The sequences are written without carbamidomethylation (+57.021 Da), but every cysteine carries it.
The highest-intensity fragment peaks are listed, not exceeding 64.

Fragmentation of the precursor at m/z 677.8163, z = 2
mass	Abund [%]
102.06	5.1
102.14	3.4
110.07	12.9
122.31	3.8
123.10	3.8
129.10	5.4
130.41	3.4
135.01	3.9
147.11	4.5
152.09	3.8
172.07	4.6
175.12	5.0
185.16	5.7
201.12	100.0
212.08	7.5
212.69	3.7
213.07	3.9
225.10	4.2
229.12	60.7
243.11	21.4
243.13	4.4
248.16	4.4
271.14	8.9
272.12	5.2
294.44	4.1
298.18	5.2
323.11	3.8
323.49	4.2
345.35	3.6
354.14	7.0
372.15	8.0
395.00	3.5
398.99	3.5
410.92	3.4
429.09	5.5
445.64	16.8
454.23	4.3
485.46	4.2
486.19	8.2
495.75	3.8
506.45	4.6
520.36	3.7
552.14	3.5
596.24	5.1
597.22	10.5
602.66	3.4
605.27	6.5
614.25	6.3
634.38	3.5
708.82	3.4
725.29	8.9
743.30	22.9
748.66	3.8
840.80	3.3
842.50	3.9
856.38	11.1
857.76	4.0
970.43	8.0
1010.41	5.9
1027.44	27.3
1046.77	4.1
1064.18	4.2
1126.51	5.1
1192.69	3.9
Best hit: DLVGNIEQNEHS
Probability: 0.99
Close rivals: n/a
Mods: none; Formula: C55H87N17O23; Calculated monoisotopic mass: 1353.6161 Da; Precursor mass error: +1.5 ppm; Intensity explained: 65%; Bond coverage: 9 of 11; Protein match: Macrophage mannose receptor 1 (MRC1, P22897); Species: Homo sapiens
Assigned peaks: immonium E at 102.06, immonium H at 110.07, GN internal at 172.07, a2 at 201.12, y2-H2O at 225.10, b2 at 229.12, y2 at 243.11, IE internal at 243.13, VGN internal at 271.14, y3-H2O at 354.14, y3 at 372.15, y4 at 486.19, y5-H2O at 596.24, y5-NH3 at 597.22, y5 at 614.25, y6-H2O at 725.29, y6 at 743.30, y7 at 856.38, y8 at 970.43, y9-NH3 at 1010.41, y9 at 1027.44, y10 at 1126.51

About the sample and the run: The sample was sourced from Homo sapiens. The sample: clinical group: histologically normal; time: adult; material: adrenal gland; extract: basic reversed-phase peptide fractionation; method: basic reversed-phase fractionation, LTQ Orbitrap Velos; fraction: 04. Peptide fragmentation: HCD.